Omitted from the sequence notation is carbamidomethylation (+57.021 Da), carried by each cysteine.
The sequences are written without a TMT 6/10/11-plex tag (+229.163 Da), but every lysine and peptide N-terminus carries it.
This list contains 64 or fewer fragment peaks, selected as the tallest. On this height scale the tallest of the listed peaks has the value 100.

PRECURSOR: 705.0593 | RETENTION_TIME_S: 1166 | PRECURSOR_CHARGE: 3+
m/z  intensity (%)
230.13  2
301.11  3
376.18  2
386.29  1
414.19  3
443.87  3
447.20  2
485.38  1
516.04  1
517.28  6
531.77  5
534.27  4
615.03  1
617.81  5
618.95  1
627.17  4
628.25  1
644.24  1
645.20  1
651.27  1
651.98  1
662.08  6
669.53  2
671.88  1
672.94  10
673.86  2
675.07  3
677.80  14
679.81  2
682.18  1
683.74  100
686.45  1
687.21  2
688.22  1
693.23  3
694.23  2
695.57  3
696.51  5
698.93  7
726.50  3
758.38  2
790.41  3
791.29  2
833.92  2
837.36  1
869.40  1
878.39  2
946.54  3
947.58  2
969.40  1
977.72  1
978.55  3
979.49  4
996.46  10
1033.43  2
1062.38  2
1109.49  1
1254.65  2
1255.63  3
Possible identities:
1) KLGEM(ox)W(ox)SEQSAK, probability 90%
Modifications: oxidation on M5 and oxidation on W6
Formula: C84[13C]12H156N19[15N]3O28S
Theoretical neutral mass: 2112.1494 Da
Precursor mass error: +3.2 ppm
Intensity explained: 10%
Bonds covered: 5 of 11
Source protein: High mobility group protein B2 (HMGB2, P26583)
Protein's organism: Homo sapiens
Observed mass: 2112.156 Da
Assigned peaks:
* 662.08 = b7++
* 531.77 = y7-H2O++
* 534.27 = y3
* 790.41 = b9++
* 726.50 = b8++
* 443.87 = b4++
* 376.18 = y1

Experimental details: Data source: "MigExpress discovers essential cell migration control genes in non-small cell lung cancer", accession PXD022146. The sample was taken from Homo sapiens. Proteomes of 54 non-small cell lung cancer cell lines, classed by measured migration speed, were profiled to find genes whose expression differs between fast- and slow-migrating cells. Cell lines were multiplexed with TMT10plex together with a pooled reference, and each plex was fractionated before LC-MS. The sample: material: cultured cells (cell lysate); medium: RPMI with 10% FBS. Proteins were proteolysed with trypsin. Instrument used: Orbitrap Fusion Lumos. Fragmentation used: CID. Expect fragment mass errors of up to 0.5 m/z.